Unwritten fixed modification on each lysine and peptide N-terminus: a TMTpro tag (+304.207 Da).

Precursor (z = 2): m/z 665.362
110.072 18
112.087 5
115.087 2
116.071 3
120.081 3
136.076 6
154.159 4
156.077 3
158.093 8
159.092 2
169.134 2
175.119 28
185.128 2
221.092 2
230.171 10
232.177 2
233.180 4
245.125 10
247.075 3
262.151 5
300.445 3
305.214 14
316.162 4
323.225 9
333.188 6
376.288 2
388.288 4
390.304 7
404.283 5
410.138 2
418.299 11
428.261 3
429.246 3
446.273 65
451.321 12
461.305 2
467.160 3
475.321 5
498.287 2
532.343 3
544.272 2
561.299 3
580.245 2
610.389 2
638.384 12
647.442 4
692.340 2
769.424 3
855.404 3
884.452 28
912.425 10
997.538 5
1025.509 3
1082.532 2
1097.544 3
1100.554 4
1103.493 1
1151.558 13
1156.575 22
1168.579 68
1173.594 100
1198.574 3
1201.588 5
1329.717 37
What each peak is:
175.119 → y1
262.151 → y2
333.188 → y3
446.273 → y4
561.299 → y5
692.340 → y6
855.404 → y7
912.425 → y8
418.299 → b1
475.321 → b2
638.384 → b3
769.424 → b4
884.452 → b5
997.538 → b6
158.093 → y1-NH3
245.125 → y2-NH3
316.162 → y3-NH3
428.261 → y4-H2O
429.246 → y4-NH3
544.272 → y5-NH3
390.304 → a1
610.389 → a3
1329.717 → parent
410.138 → YMD internal
467.160 → GYMD internal
112.087 → Imm-R-NH3
136.076 → Imm-Y
305.214 → intact tag
First choice: LGYMDLASR
Conf.: 0.99
Also possible: none found
Modifications: only the fixed ones; Chemical formula: C52[13C]7H97N13[15N]2O17S; Monoisotopic mass: 1328.7083 Da; Backbone bonds with an ion: 8 of 8; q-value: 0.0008; Protein: Leucyl-cystinyl aminopeptidase (LNPEP, Q9UIQ6); Taxon: Homo sapiens; Precursor neutral mass: 1328.709 Da; Order not shown by the fragments: none

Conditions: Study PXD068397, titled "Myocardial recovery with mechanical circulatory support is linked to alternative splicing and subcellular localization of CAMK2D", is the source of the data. Organism: Homo sapiens. Protease used: trypsin. Acquired on Q Exactive HF-X. Fragment peaks have been charge-reduced to 1+ wherever their charge could be determined.